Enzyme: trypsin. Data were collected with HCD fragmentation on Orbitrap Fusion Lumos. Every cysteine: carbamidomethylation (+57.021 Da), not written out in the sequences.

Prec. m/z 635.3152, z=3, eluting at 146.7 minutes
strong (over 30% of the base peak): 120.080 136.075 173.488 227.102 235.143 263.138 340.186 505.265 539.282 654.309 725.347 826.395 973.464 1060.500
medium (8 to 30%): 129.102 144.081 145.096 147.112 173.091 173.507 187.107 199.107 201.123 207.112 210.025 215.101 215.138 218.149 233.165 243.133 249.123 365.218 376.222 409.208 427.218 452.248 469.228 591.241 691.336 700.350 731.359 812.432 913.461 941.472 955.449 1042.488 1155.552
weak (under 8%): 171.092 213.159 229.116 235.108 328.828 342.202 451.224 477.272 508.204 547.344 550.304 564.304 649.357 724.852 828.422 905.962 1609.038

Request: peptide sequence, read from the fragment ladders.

Precursor m/z 635.3152, charge 3+, neutral mass 1902.924 Da.

y series, reading in from the C-terminus, initial value water plus a proton (19.018):
y1 147.112: +128.094 = K
y2 218.149: +71.037 = A
y3 365.218: +147.069 = F
y4 452.248: +87.030 = S
y5 539.282: +87.034 = S
y6 654.309: +115.027 = D
y7 725.347: +71.038 = A
y8 826.395: +101.048 = T
y9 973.464: +147.069 = F
y10 1060.500: +87.036 = S
The gap from the last y ion to the whole peptide (MH+) is 843.43, which corresponds to an open gap

b series, N-terminal end first, starting from the mass of a proton (1.007):
b2 263.138: +262.131 = a mass that would fit V + Y
b3 376.222: +113.084 = L/I
b4 505.265: +129.043 = E
b6 731.359: +226.094 = a mass that would fit E + P

b 731.359 plus y 1060.500 differs from the neutral mass plus two protons by 113.08 = L/I

Sequence with mass gaps: <gap 262.131>LE<gap 226.094>LSFTADSSFAK. Leu and Ile weigh the same, so both are written L.

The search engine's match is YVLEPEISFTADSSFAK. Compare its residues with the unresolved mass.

YV accounts for the 262.131 gap (calc. 262.132).
PE accounts for the 226.094 gap (calc. 226.095).
The peptide's calculated mass is 1902.925 Da.

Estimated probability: 99%
Labelled peaks: 120.080 imm(F) | 129.102 y1-H2O | 136.075 imm(Y) | 145.096 int. TA-CO | 147.112 y1 | 173.091 int. TA | 199.107 int. EP-CO | 201.123 y2-NH3 | 207.112 int. SF-CO | 213.159 int. VL | 215.138 int. LE-CO | 218.149 y2 | 227.102 int. EP | 235.108 int. SF | 235.143 a2 | 243.133 int. LE | 249.123 int. FT | 263.138 b2 | 340.186 int. LEP | 342.202 int. VLE | 365.218 y3 | 376.222 b3 | 427.218 int. PEIS | 452.248 y4 | 469.228 int. LEPE | 477.272 a4 | 505.265 b4 | 539.282 y5 | 654.309 y6 | 691.336 y13-H2O++ | 725.347 y7 | 731.359 b6 | 826.395 y8 | 913.461 b8-H2O | 955.449 y9-H2O | 973.464 y9 | 1042.488 y10-H2O | 1060.500 y10 | 1155.552 y11-H2O